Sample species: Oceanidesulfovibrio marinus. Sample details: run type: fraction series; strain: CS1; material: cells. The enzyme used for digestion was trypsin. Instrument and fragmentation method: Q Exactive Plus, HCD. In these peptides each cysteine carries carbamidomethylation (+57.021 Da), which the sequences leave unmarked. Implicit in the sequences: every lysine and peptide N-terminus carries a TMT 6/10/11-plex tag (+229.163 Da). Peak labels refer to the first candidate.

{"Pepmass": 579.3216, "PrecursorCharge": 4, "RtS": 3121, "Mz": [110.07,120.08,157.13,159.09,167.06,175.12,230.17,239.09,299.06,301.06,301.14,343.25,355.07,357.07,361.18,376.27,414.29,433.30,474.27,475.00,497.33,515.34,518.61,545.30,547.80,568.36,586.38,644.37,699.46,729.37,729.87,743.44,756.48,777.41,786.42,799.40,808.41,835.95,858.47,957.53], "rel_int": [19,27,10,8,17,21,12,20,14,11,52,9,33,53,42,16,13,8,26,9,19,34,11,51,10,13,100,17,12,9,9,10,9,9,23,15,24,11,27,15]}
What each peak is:
175.12 y1 +R
361.18 y3 +GE
474.27 y4 +L
545.30 y5 +A
644.37 y6 +V
743.44 y7 +V
858.47 y8 +D
957.53 y9 +V
547.80 y10++ +H
729.37 y13++ +FES
808.41 y15++ +GT
343.25 b1 +I
414.29 b2 +A
515.34 b3 +T
586.38 b4 +A
699.46 b5 +L
756.48 b6 +G
786.42 b13++
835.95 b14++ +V
799.40 y15-H2O++
497.33 b3-H2O
568.36 b4-H2O
777.41 b13-H2O++
110.07 H immonium
120.08 F immonium
230.17 tag ion
729.87 y13++ isotope
Candidate: IATALGTFESHVDVVALGER
P(correct): 0.99
Modified residues: only the fixed ones
Theoretical neutral mass: 2313.2532 Da
Mass error: +1.8 ppm
Matched intensity: 69%
Bond coverage: 16 of 19
Observed mass: 2313.257 Da